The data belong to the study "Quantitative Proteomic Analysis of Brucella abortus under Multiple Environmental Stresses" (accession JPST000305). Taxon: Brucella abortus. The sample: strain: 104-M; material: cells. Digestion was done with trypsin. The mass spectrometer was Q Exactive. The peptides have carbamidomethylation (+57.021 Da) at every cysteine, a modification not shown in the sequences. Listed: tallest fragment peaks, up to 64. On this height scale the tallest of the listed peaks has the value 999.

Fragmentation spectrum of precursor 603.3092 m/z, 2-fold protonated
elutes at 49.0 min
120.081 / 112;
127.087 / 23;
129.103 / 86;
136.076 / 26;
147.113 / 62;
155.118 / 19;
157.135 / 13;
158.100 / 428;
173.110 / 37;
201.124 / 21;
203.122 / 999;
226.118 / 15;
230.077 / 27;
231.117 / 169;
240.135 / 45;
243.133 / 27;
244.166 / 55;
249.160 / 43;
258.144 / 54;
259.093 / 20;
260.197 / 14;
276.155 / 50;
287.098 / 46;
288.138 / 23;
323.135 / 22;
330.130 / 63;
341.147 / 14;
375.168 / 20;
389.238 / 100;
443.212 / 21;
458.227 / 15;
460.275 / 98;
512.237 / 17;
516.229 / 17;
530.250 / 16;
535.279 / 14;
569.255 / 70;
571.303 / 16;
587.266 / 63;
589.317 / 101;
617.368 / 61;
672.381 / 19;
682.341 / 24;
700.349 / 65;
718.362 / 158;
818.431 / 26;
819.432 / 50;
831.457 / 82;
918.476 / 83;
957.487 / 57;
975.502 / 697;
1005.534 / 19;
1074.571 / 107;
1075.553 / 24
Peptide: MVGSIEEALEK (prob. 0.99)
Formula: C51H88N12O19S; Share of listed intensity explained: 70%; Protein match: ATP synthase subunit beta (atpD, Q57B88); Position in protein: 502-512; Peptide ends: one end was not made by the enzyme
Matched peaks: 129.103 y1-H2O, 147.113 y1, 201.124 internal SI, 203.122 a2, 231.117 b2, 243.133 internal IE, 258.144 y2-H2O, 259.093 internal EE, 276.155 y2, 288.138 b3, 330.130 internal EEA, 375.168 b4, 389.238 y3, 443.212 internal IEEA, 460.275 y4, 571.303 y5-H2O, 589.317 y5, 700.349 y6-H2O, 718.362 y6, 831.457 y7, 918.476 y8, 957.487 y9-H2O, 975.502 y9, 1074.571 y10